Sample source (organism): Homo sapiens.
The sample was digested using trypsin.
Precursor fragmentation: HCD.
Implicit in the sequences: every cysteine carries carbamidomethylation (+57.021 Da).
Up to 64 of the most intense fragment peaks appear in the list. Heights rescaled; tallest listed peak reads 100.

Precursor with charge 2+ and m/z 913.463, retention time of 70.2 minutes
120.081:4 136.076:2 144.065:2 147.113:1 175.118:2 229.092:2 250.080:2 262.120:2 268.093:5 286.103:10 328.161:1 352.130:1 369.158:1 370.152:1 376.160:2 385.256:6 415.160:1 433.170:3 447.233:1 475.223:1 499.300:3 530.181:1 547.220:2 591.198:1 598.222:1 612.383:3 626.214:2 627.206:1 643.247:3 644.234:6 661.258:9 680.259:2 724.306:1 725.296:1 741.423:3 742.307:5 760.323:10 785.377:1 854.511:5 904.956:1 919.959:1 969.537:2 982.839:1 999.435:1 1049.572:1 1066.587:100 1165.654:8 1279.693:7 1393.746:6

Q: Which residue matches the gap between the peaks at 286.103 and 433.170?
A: Here the gap is 147.067, a match for phenylalanine (F) with its residue mass of 147.068.

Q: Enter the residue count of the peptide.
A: It has 15 residues.

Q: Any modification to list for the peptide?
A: Yes: acetylation on the N-terminus.

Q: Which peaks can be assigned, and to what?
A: 175.118 (y1), 385.256 (y3), 499.300 (y4), 612.383 (y5), 741.423 (y6), 854.511 (y7), 969.537 (y8), 1066.587 (y9), 1165.654 (y10), 1279.693 (y11), 1393.746 (y12), 286.103 (b2), 433.170 (b3), 547.220 (b4), 661.258 (b5), 760.323 (b6), 1049.572 (y9-NH3), 268.093 (b2-H2O), 415.160 (b3-H2O), 530.181 (b4-NH3), 643.247 (b5-H2O), 644.234 (b5-NH3), 742.307 (b6-H2O), 144.065 (a1), 904.956 (p-NH3++), 229.092 (int. NN), 262.120 (int. NF), 328.161 (int. NNV), 376.160 (int. NFN), 120.081 (immonium F)

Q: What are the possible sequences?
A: {"(+42.01)-ENFNNVPDLELNPIR": 0.99}

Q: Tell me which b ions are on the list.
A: b2, b3, b4, b5 and b6.

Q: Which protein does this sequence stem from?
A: Calcineurin B homologous protein 3 (TESC, Q96BS2), residues 45 to 59.